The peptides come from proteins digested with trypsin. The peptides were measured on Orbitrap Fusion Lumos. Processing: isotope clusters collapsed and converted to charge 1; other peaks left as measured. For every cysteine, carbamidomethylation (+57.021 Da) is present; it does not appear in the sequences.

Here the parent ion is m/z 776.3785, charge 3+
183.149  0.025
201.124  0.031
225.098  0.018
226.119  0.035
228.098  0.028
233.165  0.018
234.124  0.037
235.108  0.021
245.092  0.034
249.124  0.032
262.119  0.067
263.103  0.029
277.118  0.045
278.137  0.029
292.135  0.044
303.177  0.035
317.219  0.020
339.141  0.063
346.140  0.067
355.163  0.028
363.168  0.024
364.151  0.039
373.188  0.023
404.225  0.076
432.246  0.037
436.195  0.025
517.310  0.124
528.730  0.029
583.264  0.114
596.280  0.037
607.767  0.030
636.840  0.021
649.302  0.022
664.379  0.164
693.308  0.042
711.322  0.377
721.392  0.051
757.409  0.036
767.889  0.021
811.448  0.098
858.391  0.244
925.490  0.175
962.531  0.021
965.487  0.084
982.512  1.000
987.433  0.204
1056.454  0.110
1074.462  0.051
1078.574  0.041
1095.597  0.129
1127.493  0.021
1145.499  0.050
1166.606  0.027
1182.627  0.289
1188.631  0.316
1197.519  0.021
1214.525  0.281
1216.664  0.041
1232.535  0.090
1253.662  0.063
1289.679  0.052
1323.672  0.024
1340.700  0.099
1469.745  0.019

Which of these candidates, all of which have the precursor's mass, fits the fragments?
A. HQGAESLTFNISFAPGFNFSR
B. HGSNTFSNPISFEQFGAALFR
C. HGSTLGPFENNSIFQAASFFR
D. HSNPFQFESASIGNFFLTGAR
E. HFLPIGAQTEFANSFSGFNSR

Candidate D: HSNPFQFESASIGNFFLTGAR. Per candidate, the matched b and y ions number 1 for A, 0 for B, 0 for C, 23 for D and 0 for E.

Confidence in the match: firm, 99%
Annotation: 303.177 [y3]; 404.225 [y4]; 517.310 [y5]; 664.379 [y6]; 811.448 [y7]; 925.490 [y8]; 982.512 [y9]; 1095.597 [y10]; 1182.627 [y11]; 1253.662 [y12]; 1340.700 [y13]; 1469.745 [y14]; 225.098 [b2]; 339.141 [b3]; 436.195 [b4]; 583.264 [b5]; 292.135 [b5^2]; 711.322 [b6]; 858.391 [b7]; 987.433 [b8]; 1074.462 [b9]; 1145.499 [b10]; 1232.535 [b11]; 965.487 [y9-NH3]; 1078.574 [y10-NH3]; 1323.672 [y13-NH3]; 693.308 [b6-H2O]; 1056.454 [b9-H2O]; 528.730 [b9-H2O^2]; 1127.493 [b10-H2O]; 1214.525 [b11-H2O]; 607.767 [b11-H2O^2]; 201.124 [internal-SI]; 234.124 [internal-NF-CO]; 249.124 [internal-FE-CO]; 262.119 [internal-NF]; 277.118 [internal-FE]; 346.140 [internal-FES-H2O]; 364.151 [internal-FES]; 373.188 [internal-PFQ]; 649.302 [internal-PFQFE]